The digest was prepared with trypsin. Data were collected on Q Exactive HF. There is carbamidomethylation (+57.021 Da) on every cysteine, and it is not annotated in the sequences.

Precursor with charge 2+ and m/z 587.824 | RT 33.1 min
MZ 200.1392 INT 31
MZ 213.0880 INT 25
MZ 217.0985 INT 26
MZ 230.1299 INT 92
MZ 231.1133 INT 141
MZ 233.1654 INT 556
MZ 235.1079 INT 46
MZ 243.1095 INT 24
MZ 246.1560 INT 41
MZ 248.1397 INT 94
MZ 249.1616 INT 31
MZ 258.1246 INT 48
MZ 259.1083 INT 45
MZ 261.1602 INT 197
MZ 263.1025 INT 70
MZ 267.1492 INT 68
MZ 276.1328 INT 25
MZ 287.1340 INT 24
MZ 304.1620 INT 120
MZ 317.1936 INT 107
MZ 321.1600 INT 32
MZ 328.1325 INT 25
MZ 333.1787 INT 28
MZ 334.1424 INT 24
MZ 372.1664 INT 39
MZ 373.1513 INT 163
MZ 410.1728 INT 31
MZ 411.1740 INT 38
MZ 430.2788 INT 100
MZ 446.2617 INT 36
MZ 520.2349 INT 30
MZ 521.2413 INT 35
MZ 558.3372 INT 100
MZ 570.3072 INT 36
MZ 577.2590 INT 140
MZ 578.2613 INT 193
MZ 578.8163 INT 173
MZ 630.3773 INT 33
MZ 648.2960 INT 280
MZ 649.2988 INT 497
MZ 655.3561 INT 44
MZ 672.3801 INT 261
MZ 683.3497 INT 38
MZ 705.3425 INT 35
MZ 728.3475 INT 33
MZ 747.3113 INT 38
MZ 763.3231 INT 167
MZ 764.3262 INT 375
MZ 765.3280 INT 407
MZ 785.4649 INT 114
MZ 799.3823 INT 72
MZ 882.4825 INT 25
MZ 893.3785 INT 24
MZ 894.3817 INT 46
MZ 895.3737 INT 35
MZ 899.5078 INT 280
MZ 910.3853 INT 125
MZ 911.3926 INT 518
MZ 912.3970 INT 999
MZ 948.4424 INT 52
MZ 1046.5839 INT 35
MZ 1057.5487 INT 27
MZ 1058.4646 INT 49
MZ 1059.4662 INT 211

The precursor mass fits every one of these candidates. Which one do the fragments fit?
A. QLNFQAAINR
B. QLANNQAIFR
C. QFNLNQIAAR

The answer is C, QFNLNQIAAR.

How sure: very high
Interpreted peaks:
m/z 246.1560: y2
m/z 248.1397: a2
m/z 258.1246: b2-18
m/z 259.1083: b2-17
m/z 276.1328: b2
m/z 317.1936: y3
m/z 372.1664: b3-18
m/z 373.1513: b3-17
m/z 430.2788: y4
m/z 558.3372: y5
m/z 578.8163: prec-18^2
m/z 655.3561: y6-17
m/z 672.3801: y6
m/z 785.4649: y7
m/z 882.4825: y8-17
m/z 899.5078: y8
m/z 1046.5839: y9